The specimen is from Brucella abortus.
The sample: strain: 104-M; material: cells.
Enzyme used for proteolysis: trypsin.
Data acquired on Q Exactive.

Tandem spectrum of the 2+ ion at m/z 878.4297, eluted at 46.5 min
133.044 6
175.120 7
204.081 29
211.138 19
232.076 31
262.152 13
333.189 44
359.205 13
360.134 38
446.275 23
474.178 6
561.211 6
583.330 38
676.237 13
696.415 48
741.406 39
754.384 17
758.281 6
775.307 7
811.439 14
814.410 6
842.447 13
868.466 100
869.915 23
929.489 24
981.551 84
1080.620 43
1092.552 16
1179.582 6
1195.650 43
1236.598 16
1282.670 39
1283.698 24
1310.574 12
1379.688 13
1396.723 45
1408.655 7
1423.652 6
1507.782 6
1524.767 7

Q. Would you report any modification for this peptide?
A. Yes, modified as follows: carbamidomethylation on C1.

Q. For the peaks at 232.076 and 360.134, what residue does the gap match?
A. Observed 128.058, residue mass 128.059, matched to glutamine (Q).

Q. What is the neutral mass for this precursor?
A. Multiplying (m/z − 1.00728) by 2 gives a neutral mass of 1754.845 Da.

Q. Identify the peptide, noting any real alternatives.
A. C(cam)AQNSDVLGDIHIASR [firm]

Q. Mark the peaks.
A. 868.466 is y8 | 981.551 is y9 | 696.415 is y6 | 1396.723 is y13 | 333.189 is y3 | 1080.620 is y10 | 1195.650 is y11 | 1282.670 is y12 | 583.330 is y5 | 360.134 is b3 | 232.076 is b2 | 204.081 is a2 | 446.275 is y4 | 869.915 is parent-NH3++ | 754.384 is y14-NH3++ | 811.439 is y7 | 676.237 is b6 | 1379.688 is y13-NH3 | 262.152 is y2 | 1310.574 is b12 | 775.307 is b7 | 175.120 is y1 | 474.178 is b4 | 758.281 is b7-NH3 | 561.211 is b5 | 133.044 is a1
Likely co-fragmented peptide: ISM(ox)GDGSYSTPVWSPR [z=2] - 359.205 is y3 | 741.406 is y6 | 929.489 is y8 | 1092.552 is y9 | 1179.582 is y10 | 1236.598 is y11 | 1408.655 is y13